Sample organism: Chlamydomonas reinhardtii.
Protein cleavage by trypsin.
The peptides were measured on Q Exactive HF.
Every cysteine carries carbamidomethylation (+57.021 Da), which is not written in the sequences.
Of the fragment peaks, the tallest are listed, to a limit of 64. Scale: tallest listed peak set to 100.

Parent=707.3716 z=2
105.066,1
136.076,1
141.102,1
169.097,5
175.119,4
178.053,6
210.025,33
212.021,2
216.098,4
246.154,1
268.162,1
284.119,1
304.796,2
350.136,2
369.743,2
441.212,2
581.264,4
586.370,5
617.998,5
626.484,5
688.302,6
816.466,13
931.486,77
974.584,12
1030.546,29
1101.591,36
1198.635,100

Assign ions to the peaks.
175.119 y1
246.154 y2
586.370 y6
816.466 y8
931.486 y9
1030.546 y10
1101.591 y11
1198.635 y12
216.098 b2
581.264 b6-NH3
141.102 int. PA-CO
169.097 int. PA

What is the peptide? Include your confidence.
SQPAVDETGVAIAR, probability 99%